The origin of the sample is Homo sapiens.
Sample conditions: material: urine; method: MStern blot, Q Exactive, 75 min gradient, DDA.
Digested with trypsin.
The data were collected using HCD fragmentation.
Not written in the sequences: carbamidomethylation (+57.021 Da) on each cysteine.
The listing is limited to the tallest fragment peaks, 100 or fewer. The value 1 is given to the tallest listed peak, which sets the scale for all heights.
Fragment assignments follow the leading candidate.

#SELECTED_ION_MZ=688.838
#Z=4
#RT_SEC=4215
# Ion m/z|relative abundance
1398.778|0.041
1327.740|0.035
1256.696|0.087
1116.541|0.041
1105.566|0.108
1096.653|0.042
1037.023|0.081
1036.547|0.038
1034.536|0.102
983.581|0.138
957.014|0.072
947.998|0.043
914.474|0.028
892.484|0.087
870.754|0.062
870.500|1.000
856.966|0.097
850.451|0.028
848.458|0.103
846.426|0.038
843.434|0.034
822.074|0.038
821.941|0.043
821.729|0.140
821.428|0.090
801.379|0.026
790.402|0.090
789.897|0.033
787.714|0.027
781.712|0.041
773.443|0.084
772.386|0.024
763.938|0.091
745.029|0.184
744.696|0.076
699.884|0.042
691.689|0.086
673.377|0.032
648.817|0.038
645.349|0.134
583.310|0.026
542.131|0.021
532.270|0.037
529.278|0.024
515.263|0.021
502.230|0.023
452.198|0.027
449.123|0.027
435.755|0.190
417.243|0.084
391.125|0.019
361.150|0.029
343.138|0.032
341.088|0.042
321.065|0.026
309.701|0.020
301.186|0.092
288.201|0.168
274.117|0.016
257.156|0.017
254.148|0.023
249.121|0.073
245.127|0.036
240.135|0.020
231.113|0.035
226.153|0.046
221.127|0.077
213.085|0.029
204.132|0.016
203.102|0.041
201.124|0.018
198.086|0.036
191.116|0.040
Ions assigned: {"y2+ +LR": 288.201, "y3+ +E": 417.243, "y4+ +D": 532.270, "y5+ +L": 645.349, "y6+ +K": 773.443, "y7+ +P": 870.500, "y7++": 435.755, "y8+ +L": 983.581, "y9+ +L": 1096.653, "y10+ +C": 1256.696, "y11+ +A": 1327.740, "y12+ +A": 1398.778, "y12++": 699.884, "y13++ +K": 763.938, "y15++ +AD": 856.966, "y16++ +A": 892.484, "y18++ +CQ": 1036.547, "y19++ +C": 1116.541, "y19+++": 744.696, "y20+++ +E": 787.714, "y15-NH3++": 848.458, "y17-NH3++": 947.998, "b5-H2O+": 502.230, "internal-FT-CO": 221.127, "internal-PK": 226.153, "internal-FT-H2O": 231.113, "internal-FT": 249.121, "internal-CC": 321.065, "internal-TEC": 391.125, "internal-CCQ": 449.123, "y19+++ isotope": 745.029}
Candidate peptides:
1. AAFTECCQAADKAACLLPKLDELR selected as M+1	0.90
Modified residues: only the fixed ones | Molecular formula: C116H191N33O38S3 | Backbone bonds with an ion: 17 of 23 | From protein: Albumin (ALB, P02768) | Position in protein: 187-210 | Order not fixed by the main ion series: A1-T4, C7-Q8, A10-D11, L23-R24